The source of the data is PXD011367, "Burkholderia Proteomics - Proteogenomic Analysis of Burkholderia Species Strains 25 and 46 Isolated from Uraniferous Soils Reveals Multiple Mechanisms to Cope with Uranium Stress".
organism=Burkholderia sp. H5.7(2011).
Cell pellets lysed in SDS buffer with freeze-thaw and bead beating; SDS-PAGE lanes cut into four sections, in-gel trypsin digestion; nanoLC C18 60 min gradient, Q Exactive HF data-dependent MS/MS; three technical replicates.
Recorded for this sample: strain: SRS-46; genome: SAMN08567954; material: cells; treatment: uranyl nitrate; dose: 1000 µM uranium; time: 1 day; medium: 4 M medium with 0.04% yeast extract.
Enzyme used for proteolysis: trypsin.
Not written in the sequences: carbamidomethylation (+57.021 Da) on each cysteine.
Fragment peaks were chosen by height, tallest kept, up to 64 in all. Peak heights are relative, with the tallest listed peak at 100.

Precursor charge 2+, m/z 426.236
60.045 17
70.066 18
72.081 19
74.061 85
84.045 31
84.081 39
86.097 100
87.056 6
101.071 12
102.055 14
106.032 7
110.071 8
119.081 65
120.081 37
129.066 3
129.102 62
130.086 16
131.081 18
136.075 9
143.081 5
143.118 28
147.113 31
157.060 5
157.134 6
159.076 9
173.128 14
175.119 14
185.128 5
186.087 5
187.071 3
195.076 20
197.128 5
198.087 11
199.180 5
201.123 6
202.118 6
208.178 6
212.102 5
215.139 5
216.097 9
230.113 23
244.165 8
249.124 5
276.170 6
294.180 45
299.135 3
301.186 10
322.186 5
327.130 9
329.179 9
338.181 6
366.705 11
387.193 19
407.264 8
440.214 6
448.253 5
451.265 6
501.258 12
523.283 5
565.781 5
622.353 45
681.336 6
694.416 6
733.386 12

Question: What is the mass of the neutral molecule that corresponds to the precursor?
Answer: 850.457 Da, from (m/z − 1.00728) × 2.

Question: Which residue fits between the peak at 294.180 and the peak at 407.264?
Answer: The spacing of 113.084 matches leucine or isoleucine (L/I), whose residue mass is 113.084.

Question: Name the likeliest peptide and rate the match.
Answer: {"TQGSAIFK": "98%"}

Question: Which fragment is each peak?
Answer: 147.113 -> y1; 294.180 -> y2; 407.264 -> y3; 622.353 -> y6; 230.113 -> b2; 129.102 -> y1-H2O; 130.086 -> y1-NH3; 276.170 -> y2-H2O; 733.386 -> y7-NH3; 366.705 -> y7-H2O 2+; 212.102 -> b2-H2O; 74.061 -> a1; 202.118 -> a2; 131.081 -> int(SA-CO); 157.134 -> int(AI-CO); 159.076 -> int(SA); 185.128 -> int(AI); 186.087 -> int(QG); 198.087 -> int(GSA-H2O); 216.097 -> int(GSA); 329.179 -> int(GSAI); 60.045 -> immonium S; 84.045 -> immonium Q-NH3; 84.081 -> immonium K-NH3; 86.097 -> immonium L/I; 101.071 -> immonium Q; 120.081 -> immonium F

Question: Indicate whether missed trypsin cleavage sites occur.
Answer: None.